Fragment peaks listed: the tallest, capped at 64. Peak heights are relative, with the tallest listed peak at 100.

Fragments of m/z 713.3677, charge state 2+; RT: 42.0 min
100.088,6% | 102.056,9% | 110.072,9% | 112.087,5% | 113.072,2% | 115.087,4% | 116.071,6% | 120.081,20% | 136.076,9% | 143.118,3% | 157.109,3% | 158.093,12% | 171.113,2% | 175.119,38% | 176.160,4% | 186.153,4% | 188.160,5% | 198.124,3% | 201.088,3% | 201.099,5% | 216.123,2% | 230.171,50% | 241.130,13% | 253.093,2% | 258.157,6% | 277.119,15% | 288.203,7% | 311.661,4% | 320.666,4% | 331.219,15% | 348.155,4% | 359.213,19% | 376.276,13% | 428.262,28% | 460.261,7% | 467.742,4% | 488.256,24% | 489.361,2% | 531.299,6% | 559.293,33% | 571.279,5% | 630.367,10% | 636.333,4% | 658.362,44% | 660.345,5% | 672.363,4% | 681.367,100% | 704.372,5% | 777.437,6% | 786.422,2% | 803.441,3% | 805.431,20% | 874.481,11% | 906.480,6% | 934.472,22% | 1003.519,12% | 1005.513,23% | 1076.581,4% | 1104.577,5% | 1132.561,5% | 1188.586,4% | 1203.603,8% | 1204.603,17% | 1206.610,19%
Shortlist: {"[TMT6plex]-EEAVFEAVM[Oxidation]R": 0.99}
Mods: a TMT 6/10/11-plex tag on the N-terminus and oxidation on M9
Formula: C59[13C]4H101N14[15N]O20S
Monoisotopic mass: 1424.7173 Da
Explained intensity: 73%
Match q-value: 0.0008
From protein: Kelch-like protein 40 (Klhl40, Q9D783)
Residues: 191-200
Species: Mus musculus
Neutral mass: 1424.721 Da
Peaks accounted for: 102.056 (immonium E), 112.087 (immonium R-NH3), 120.081 (immonium F), 157.109 (y1-H2O), 158.093 (y1-NH3), 175.119 (y1), 230.171 (cleaved tag), 258.157 (y2-CH4SO), 331.219 (a1), 348.155 (int. FEA), 359.213 (b1), 428.262 (y4-CH4SO), 460.261 (a2), 488.256 (b2), 531.299 (a3), 559.293 (b3), 630.367 (a4), 658.362 (b4), 681.367 (p-CH4SO^2+), 704.372 (y6-CH4SO), 777.437 (a5), 803.441 (y7-CH4SO), 805.431 (b5), 874.481 (y8-CH4SO), 906.480 (a6), 934.472 (b6), 1003.519 (y9-CH4SO), 1005.513 (b7), 1076.581 (a8), 1104.577 (b8)

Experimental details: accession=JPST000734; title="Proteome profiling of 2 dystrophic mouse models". The material is from Mus musculus. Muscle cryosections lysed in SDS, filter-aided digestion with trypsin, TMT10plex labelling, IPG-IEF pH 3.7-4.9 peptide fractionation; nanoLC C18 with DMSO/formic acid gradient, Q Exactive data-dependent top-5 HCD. The sample was digested using trypsin. Tandem mass spectra were obtained on Q Exactive by means of HCD fragmentation.